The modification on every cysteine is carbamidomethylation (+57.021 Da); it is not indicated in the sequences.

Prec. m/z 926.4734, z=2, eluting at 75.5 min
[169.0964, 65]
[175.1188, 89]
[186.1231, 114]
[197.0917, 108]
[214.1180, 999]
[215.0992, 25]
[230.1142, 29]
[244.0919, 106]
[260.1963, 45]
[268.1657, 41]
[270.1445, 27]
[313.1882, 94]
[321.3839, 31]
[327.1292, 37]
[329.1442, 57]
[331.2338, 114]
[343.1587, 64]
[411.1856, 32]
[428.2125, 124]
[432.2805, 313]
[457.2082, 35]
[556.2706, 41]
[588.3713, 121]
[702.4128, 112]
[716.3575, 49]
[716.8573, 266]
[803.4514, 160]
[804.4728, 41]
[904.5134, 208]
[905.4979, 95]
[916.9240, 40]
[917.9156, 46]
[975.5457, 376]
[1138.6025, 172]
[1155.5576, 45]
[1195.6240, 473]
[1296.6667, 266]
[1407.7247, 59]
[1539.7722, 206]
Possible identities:
1. VNVDQTGYATTNGVTALK, probability 99%
PTMs: none | Explained intensity: 82% | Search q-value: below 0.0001 | Protein's organism: Ruegeria pomeroyi
What each peak is: 186.1231 is a_2 | 197.0917 is b_2-NH3 | 214.1180 is b_2 | 230.1142 is int QT | 244.0919 is int DQ | 260.1963 is y_2 | 313.1882 is b_3 | 329.1442 is int NVD | 331.2338 is y_3 | 343.1587 is int VDQ | 411.1856 is b_4-NH3 | 428.2125 is b_4 | 432.2805 is y_4 | 556.2706 is b_5 | 588.3713 is y_6 | 702.4128 is y_7 | 803.4514 is y_8 | 904.5134 is y_9 | 975.5457 is y_10 | 1138.6025 is y_11 | 1195.6240 is y_12 | 1296.6667 is y_13 | 1407.7247 is y_14-NH3 | 1539.7722 is y_15

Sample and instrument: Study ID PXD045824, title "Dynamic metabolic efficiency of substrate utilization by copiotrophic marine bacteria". Species listed for the study: Alteromonas macleodii and Ruegeria pomeroyi DSS-3. Experimental condition: strain: DSS-3; material: cells; medium: acetate. Digestion was done with trypsin. For these measurements the instrument was Orbitrap Fusion.